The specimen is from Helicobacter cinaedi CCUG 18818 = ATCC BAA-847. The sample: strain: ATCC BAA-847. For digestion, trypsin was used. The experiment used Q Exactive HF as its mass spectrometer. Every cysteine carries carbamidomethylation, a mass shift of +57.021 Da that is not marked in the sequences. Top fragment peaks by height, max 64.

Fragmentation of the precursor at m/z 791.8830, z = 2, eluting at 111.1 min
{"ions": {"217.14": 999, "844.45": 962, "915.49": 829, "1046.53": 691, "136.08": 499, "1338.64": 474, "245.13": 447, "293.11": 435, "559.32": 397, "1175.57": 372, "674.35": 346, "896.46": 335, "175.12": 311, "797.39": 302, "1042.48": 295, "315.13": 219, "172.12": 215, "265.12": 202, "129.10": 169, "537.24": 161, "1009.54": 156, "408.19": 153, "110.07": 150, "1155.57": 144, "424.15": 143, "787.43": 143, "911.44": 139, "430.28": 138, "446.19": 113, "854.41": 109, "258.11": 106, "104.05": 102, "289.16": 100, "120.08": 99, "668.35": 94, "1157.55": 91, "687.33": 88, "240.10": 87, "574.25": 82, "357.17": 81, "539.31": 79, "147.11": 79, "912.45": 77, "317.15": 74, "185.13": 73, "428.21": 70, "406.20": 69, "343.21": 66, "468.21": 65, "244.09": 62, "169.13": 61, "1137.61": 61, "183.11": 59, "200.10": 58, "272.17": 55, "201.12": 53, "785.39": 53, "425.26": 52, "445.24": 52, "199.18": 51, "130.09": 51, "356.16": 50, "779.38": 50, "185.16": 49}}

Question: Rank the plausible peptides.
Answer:
1. MIYEMAGIDEALAR (almost certain)

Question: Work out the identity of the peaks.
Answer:
mz,ion
104.05,Imm-M
136.08,Imm-Y
175.12,y1
185.13,int. AL
217.14,a2
245.13,b2
265.12,int. YE-CO
293.11,int. YE
357.17,int. AGID
406.20,int. IYE
408.19,b3
424.15,int. YEM
430.28,y4
537.24,b4
559.32,y5
674.35,y6
787.43,y7
844.45,y8
915.49,y9
1046.53,y10
1175.57,y11
1338.64,y12

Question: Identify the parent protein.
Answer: Large ribosomal subunit protein uL16 (rplP, A0AAI8MLR2), residues 102 to 115.

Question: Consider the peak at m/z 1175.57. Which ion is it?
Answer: The identity of the m/z 1175.57 peak is y11: the last 11 residues (EMAGIDEALAR), charge 1+.